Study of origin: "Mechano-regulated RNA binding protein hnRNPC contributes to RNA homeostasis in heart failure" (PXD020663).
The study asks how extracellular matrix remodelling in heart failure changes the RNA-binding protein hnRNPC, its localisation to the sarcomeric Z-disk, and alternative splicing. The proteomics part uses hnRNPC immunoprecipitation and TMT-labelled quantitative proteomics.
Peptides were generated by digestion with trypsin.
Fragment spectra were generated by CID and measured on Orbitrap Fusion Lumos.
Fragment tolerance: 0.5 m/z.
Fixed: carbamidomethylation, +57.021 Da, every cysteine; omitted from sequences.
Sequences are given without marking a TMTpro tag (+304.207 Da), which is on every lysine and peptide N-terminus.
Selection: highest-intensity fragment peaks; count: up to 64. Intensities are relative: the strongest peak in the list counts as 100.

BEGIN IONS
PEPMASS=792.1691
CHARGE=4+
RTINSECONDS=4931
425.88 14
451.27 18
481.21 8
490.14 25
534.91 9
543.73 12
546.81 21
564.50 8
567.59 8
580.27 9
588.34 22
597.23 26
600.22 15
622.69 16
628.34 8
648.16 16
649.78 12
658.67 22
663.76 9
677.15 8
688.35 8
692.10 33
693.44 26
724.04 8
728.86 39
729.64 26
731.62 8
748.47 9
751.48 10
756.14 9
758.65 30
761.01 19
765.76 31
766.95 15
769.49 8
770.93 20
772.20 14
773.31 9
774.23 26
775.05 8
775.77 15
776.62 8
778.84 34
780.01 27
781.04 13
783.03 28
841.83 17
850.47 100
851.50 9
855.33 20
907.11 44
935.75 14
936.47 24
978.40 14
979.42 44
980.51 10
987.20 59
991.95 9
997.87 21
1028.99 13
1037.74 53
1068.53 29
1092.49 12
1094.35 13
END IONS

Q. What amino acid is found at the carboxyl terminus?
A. Residue: arginine (R).

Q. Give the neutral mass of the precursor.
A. Using (m/z − 1.00728) × 4, the mass is 3164.647 Da.

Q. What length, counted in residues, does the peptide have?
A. Residues: 22.

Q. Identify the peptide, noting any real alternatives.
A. VEDMAELTCLNEASVLHNLKDR, 0.99

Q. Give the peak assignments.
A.
y15+++: 692.10
y10++: 728.86
b5 or y12++: 850.47
b12++: 855.33
y13++: 907.11
b6: 979.42
b6 M+1: 980.51
y14++: 987.20
y15++: 1037.74
b7: 1092.49
y16++: 1094.35